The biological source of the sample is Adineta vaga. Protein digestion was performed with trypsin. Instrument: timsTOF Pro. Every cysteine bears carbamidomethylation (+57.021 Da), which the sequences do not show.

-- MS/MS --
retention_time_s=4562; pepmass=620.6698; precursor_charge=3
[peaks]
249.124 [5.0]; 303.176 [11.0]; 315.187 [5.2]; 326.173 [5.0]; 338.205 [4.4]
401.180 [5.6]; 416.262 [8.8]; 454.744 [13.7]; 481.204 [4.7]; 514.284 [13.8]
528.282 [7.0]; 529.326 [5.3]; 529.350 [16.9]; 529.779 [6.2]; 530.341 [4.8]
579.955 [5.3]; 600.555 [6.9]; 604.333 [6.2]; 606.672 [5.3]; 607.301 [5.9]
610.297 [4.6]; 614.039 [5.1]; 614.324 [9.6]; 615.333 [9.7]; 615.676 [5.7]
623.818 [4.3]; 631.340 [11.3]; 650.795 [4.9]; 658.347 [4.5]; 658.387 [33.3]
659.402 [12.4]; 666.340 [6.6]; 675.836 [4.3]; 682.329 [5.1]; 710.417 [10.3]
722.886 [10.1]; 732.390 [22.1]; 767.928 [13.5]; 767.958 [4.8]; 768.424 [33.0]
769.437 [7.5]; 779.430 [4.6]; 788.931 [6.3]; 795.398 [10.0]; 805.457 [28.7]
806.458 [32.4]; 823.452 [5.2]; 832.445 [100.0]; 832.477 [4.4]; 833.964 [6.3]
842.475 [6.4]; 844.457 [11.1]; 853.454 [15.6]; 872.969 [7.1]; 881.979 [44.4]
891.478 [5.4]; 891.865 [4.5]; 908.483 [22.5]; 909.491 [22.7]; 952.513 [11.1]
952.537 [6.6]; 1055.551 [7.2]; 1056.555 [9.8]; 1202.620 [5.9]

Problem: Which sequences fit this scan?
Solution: PVEDRPTLFFEIIQR (99%)

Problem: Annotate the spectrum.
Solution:
303.176	y2
416.262	y3
529.350	y4
658.387	y5
805.457	y6
952.513	y7
710.417	y11^2
767.928	y12^2
832.445	y13^2
881.979	y14^2
326.173	b3
795.398	b7
908.483	b8
454.744	b8^2
1055.551	b9
528.282	b9^2
1202.620	b10
666.340	b11^2
722.886	b12^2
779.430	b13^2
823.452	y13-18^2
872.969	y14-18^2
401.180	internal EDR
909.491	b8 isotope

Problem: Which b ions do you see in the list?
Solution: b3, b7, b8, b9, b10, b11, b12 and b13.